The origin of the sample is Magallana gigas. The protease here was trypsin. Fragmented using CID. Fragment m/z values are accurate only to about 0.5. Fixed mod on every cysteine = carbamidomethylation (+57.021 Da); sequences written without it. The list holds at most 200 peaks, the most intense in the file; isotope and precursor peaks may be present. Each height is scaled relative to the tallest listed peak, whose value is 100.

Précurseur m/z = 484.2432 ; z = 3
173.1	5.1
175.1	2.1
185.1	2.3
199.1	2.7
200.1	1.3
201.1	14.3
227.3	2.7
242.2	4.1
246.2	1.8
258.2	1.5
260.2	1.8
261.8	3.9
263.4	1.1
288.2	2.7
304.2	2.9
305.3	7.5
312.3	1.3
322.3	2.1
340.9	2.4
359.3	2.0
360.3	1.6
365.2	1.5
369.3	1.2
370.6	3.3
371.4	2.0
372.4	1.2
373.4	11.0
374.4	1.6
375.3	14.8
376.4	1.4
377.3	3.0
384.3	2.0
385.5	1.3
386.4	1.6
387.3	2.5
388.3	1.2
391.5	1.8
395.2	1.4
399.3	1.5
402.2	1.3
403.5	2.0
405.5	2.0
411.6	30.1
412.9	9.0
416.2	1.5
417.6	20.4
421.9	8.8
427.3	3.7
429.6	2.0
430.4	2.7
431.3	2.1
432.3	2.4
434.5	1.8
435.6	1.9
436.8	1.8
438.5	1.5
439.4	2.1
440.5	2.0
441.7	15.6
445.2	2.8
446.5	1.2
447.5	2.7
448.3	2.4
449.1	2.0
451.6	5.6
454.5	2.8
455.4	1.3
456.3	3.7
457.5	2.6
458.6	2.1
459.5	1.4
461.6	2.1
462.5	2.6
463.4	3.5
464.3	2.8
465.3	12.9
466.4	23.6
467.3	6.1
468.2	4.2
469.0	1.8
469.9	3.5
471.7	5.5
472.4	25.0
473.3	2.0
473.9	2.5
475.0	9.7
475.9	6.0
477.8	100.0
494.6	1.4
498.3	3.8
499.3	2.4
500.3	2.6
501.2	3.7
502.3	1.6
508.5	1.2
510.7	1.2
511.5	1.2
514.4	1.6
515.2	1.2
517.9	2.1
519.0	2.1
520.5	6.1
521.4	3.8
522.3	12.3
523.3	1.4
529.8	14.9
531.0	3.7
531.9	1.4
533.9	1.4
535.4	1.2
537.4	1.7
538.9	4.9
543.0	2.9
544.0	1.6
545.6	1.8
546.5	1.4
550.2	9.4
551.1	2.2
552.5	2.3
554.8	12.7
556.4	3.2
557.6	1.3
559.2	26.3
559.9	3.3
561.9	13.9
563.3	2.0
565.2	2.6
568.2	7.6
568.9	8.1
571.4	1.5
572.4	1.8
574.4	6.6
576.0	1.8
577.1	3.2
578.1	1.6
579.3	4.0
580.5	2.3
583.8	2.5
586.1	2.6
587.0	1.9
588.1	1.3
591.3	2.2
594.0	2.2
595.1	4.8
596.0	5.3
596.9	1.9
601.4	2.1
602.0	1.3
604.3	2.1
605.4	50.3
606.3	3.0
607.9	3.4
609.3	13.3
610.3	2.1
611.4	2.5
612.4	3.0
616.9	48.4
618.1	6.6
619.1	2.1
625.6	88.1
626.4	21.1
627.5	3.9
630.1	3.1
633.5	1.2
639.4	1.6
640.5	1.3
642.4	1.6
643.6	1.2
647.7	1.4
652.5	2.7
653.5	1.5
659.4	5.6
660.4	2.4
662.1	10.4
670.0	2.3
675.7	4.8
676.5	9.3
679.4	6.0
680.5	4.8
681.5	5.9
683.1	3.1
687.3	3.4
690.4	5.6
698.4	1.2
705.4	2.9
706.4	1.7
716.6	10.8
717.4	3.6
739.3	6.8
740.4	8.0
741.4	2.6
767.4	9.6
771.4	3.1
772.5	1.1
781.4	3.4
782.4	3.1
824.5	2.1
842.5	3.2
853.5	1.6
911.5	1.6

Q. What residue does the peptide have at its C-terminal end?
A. Arginine (R).

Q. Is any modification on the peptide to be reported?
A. Nope.

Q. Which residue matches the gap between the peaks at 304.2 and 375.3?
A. The match is alanine (A): gap 71.1, residue mass 71.0.

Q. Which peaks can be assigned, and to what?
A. y12++ = 625.6, y12-H2O++ = 616.9, b11-H2O++ = 529.8, y3 = 375.3, b2 = 201.1, y5 = 609.3, b10++ = 465.3, y4 = 522.3, y13++ = 676.5, y8++ or b9-H2O++ = 412.9, b9++ = 421.9, b5 = 498.3, b9 = 842.5, b8 = 771.4, y2 = 304.2, y5 13C = 610.3, y3 13C = 376.4, y4 13C = 523.3, b8 13C = 772.5

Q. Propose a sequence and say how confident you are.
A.
- VTPLSESGASFAER | near certain, 99%

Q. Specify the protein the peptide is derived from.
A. Glycosyl hydrolase family 13 catalytic domain-containing protein (A0A8W8I5U2), residues 394 to 407.

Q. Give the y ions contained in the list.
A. y2, y3, y4, y5, y12 and y13.